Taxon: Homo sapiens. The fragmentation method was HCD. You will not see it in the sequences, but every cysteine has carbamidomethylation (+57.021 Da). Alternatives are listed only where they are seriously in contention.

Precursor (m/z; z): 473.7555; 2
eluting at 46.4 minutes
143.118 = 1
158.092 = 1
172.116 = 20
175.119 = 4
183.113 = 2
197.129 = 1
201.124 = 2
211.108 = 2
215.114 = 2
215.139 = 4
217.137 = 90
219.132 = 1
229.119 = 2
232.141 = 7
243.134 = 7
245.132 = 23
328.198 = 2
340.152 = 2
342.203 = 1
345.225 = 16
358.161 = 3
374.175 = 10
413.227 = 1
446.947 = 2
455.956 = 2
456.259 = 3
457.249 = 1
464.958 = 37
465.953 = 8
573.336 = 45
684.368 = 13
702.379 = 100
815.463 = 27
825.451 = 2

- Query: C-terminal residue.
  Arginine [R].

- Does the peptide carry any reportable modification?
  No, there is none to report.

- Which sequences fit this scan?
  MLEVEIGR - very high

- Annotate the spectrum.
  y6 at 702.379 | a2 at 217.137 | y5 at 573.336 | y7 at 815.463 | b2 at 245.132 | y3 at 345.225 | y6-H2O at 684.368 | b3 at 374.175 | y2 at 232.141 | int. LE at 243.134 | y1 at 175.119 | int. LE-CO at 215.139 | int. EVE at 358.161 | y4-H2O at 456.259 | int. EV at 229.119 | y2-NH3 at 215.114 | y3-NH3 at 328.198 | int. EV-CO at 201.124 | int. EV-H2O at 211.108 | int. EVE-H2O at 340.152 | y1-NH3 at 158.092 | int. LEV at 342.203

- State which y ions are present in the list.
  y1, y2, y3, y5, y6 and y7.

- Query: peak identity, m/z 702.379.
  m/z 702.379 = y6; the last 6 residues (EVEIGR), charge 1+.

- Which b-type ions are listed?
  b2 and b3.